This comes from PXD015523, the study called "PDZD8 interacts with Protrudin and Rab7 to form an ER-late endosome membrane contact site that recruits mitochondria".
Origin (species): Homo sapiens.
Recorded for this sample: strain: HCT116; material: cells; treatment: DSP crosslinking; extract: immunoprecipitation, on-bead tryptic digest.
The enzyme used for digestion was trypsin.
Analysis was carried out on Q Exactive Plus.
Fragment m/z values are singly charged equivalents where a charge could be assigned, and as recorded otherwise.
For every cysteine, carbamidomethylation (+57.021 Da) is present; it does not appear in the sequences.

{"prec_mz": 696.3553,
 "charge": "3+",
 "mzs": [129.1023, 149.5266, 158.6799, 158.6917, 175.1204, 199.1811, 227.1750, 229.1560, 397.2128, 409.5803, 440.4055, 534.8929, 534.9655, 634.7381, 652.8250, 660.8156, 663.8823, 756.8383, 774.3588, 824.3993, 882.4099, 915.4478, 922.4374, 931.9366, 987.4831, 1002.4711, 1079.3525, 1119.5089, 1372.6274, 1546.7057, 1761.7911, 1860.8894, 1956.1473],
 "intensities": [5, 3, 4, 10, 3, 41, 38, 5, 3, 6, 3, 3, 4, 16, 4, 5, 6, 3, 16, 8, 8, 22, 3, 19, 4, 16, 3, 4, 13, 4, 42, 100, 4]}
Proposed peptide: LLVDVDESTLSPEEQKER, 0.90
Chemical formula: C88H147N23O35
Bonds covered: 7 of 17
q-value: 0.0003
Source protein: Splicing factor 3B subunit 1 (SF3B1, O75533)
Protein positions: 478-495
Protein's organism: Homo sapiens
Observed mass: 2086.044 Da
Residues the ladder does not order: D4-V5, D6-L10, P12-E17
Matched peaks: 175.1204 is y1 | 199.1811 is a2 | 227.1750 is b2 | 774.3588 is y13++ | 915.4478 is y7 | 922.4374 is y16-NH3++ | 987.4831 is y17++ | 1002.4711 is y8 | 1761.7911 is y15 | 1860.8894 is y16